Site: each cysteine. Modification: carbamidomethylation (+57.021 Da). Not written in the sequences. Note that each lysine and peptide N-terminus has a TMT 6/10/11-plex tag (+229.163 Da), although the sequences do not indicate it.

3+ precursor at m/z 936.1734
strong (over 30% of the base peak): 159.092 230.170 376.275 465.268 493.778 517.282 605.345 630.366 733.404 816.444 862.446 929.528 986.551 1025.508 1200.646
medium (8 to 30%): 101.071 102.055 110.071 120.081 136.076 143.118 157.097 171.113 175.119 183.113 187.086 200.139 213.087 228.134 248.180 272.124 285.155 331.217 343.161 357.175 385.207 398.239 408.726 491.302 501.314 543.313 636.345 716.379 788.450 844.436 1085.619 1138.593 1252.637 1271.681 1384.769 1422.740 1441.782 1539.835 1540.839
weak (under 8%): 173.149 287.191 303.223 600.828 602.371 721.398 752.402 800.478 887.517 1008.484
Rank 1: GTELWLGVDALGLNIYEQNDK
Match probability: 99%
Other possibilities: -
Molecular formula: C121[13C]8H202N28[15N]2O39
Monoisotopic mass: 2805.4955 Da
Taxon: Oreochromis niloticus
Annotation: 101.071 [immonium Q]; 102.055 [immonium E]; 136.076 [immonium Y]; 143.118 [internal LG-28]; 157.097 [internal GV]; 159.092 [immonium W]; 171.113 [internal LG]; 200.139 [internal LN-28]; 228.134 [internal LN]; 230.170 [intact tag]; 272.124 [internal GVD]; 285.155 [internal GLN]; 287.191 [b1]; 343.161 [internal GVDA]; 357.175 [internal DALG]; 376.275 [y1]; 385.207 [internal LGVD]; 398.239 [internal LGLN]; 491.302 [y2]; 517.282 [b3]; 602.371 [a4]; 605.345 [y3]; 630.366 [b4]; 716.379 [y4-17]; 733.404 [y4]; 788.450 [a5]; 816.444 [b5]; 844.436 [y5-18]; 862.446 [y5]; 929.528 [b6]; 986.551 [b7]; 1008.484 [y6-17]; 1025.508 [y6]; 1085.619 [b8]; 1138.593 [y7]; 1200.646 [b9]; 1252.637 [y8]; 1271.681 [b10]; 1384.769 [b11]; 1422.740 [y10]; 1441.782 [b12]

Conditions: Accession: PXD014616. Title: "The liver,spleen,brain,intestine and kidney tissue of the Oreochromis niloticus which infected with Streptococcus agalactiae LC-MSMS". Sample organism: Oreochromis niloticus niloticus. Experimental condition: fraction: 10. enzyme=trypsin. MS2 spectra: HCD, acquired on Q Exactive.